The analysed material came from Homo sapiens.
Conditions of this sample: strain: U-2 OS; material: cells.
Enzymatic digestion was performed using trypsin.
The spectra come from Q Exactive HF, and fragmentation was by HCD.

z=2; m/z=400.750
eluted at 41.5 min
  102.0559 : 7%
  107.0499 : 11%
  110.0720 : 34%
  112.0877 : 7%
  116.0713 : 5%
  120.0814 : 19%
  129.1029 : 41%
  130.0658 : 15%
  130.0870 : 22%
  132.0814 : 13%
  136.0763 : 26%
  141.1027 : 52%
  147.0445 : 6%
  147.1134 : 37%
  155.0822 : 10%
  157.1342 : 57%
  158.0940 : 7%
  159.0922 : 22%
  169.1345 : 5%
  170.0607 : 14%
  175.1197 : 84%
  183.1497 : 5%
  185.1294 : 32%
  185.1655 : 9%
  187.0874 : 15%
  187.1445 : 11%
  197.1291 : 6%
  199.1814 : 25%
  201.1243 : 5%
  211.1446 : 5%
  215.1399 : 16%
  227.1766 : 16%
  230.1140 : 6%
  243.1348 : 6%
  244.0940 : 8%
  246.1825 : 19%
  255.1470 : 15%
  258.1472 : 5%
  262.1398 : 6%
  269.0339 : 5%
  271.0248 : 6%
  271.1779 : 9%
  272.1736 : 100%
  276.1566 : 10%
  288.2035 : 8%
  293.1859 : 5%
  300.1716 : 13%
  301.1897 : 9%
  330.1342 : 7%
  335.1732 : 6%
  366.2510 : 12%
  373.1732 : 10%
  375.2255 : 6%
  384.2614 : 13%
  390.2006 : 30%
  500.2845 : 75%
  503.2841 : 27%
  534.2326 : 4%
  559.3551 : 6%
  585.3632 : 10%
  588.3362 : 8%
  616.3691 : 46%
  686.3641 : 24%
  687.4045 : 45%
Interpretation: LALLNEK, strong
Chemical formula: C36H65N9O11 | Monoisotopic mass: 799.4804 Da | Backbone bonds with an ion: 6 of 6 | Measured neutral mass: 799.485 Da | Residues the ladder does not order: none
Peak labels:
147.11  y1
276.16  y2
390.20  y3
503.28  y4
616.37  y5
687.40  y6
185.13  b2
129.10  y1-H2O
130.09  y1-NH3
258.15  y2-H2O
373.17  y3-NH3
300.17  y5-NH3^2
157.13  a2
102.06  Imm-E